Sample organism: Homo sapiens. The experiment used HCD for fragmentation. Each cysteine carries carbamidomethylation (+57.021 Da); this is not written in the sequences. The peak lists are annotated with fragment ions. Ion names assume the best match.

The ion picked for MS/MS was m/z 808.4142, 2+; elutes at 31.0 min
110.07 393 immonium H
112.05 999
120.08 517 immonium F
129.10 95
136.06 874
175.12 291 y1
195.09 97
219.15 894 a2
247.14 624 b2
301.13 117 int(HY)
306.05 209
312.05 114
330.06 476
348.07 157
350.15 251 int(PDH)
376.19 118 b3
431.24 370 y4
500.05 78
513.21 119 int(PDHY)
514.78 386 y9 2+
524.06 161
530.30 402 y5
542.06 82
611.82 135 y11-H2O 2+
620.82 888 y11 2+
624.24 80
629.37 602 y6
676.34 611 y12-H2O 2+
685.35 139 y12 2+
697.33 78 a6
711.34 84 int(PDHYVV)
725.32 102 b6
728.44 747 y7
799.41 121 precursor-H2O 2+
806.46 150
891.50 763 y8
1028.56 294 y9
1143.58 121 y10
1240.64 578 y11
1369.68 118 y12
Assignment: FVEPDHYVVVGAQR
Est. probability: 99%
Formula: C74H110N20O21 | Monoisotopic mass: 1614.8154 Da | Mass error: -1.0 ppm | Explained intensity: 73% | Bonds covered: 10 of 13 | Species: Homo sapiens